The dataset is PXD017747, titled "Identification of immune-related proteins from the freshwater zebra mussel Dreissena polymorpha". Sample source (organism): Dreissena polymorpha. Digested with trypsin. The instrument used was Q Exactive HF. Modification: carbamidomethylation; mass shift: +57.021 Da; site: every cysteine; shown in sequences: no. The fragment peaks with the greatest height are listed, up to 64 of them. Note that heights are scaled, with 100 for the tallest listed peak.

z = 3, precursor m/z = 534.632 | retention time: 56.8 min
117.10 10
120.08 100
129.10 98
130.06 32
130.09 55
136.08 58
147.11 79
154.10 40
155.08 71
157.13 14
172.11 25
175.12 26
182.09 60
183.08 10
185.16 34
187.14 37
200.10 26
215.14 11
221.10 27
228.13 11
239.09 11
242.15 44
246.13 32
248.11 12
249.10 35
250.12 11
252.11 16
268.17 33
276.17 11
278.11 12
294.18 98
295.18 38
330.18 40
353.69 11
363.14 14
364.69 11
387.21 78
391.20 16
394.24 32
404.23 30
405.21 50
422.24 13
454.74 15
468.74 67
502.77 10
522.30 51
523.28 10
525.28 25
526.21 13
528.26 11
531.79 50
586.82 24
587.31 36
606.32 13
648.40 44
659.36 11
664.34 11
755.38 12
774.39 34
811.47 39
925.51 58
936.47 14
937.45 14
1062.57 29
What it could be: {"QAIVQHNYILQFK": "99%"}
Modified residues: none; Chemical formula: C75H116N20O19; Bonds covered: 9 of 12; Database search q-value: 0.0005; Residues whose order the peaks leave open: Q1-A2, I3-Q5
Explained peaks: 120.08 -> immonium F; 294.18 -> y2; 129.10 -> y1-18; 147.11 -> y1; 387.21 -> b7-18(2+); 468.74 -> b8-18(2+); 182.09 -> b2-18; 136.08 -> immonium Y; 925.51 -> y7; 130.09 -> y1-17; 522.30 -> b5-18; 405.21 -> y3-17; 531.79 -> y8(2+); 242.15 -> int. LQ; 648.40 -> y5; 330.18 -> b6-18(2+); 811.47 -> y6; 295.18 -> b3-18; 587.31 -> y9-17(2+); 774.39 -> b7-17; 268.17 -> y4(2+); 394.24 -> b4-18; 404.23 -> y3-18; 1062.57 -> y8; 200.10 -> b2; 525.28 -> b9-18(2+); 172.11 -> a2; 391.20 -> int. NYI; 252.11 -> int. HN; 936.47 -> b8-18; 937.45 -> b8-17; 422.24 -> y3; 278.11 -> int. NY; 276.17 -> y2-18; 228.13 -> int. VQ; 659.36 -> b6-18; 528.26 -> int. HNYI; 250.12 -> int. NY-28; 183.08 -> b2-17; 523.28 -> b5-17